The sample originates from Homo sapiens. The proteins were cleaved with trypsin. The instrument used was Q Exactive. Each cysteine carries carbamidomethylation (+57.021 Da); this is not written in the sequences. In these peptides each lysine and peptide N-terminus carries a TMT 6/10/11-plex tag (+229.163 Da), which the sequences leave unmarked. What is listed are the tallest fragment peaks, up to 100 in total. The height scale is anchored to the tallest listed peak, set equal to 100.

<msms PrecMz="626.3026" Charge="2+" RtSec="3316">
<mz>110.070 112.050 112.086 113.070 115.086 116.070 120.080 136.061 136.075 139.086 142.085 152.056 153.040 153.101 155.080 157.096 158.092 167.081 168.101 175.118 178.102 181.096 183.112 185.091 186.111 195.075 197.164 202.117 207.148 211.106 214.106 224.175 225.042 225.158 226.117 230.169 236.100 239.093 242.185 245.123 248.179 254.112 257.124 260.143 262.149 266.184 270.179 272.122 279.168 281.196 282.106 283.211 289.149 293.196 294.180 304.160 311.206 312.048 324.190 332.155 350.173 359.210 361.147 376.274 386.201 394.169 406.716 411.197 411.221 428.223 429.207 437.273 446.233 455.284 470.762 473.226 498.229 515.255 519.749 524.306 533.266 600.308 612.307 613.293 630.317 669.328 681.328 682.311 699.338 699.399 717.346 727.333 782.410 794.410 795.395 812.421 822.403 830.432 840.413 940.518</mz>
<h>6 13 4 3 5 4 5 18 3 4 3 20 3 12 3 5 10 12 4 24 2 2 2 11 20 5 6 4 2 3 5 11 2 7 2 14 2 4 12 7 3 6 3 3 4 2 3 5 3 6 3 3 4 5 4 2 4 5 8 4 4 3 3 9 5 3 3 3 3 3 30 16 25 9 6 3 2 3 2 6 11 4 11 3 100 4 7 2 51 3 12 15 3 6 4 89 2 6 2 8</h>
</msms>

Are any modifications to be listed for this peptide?
Yes. Modification entry: phosphorylation on S1.

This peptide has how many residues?
The peptide has 9 residues.

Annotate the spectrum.
630.317 [y6]; 429.207 [y4-NH3]; 446.233 [y4]; 175.118 [y1]; 230.169 [tag ion]; 612.307 [y6-H2O]; 533.266 [y5]; 158.092 [y1-NH3]; 245.123 [y2-NH3]; 254.112 [int. SPS-H2O]; 272.122 [int. SPS]; 262.149 [y2]; 112.086 [immonium R-NH3]; 332.155 [y3-NH3]; 515.255 [y5-H2O]; 428.223 [y4-H2O]; 613.293 [y6-NH3]

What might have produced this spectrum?
1) S[Phospho]PQPSPSSR	very high

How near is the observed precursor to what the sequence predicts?
A theoretical m/z of 626.3002 puts the error at +3.8 ppm.

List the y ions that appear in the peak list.
y1, y2, y4, y5 and y6.

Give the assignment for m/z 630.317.
That peak, m/z 630.317, is y6: the last 6 residues (PSPSSR), charge 1+.

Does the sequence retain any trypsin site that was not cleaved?
Missed sites: 0.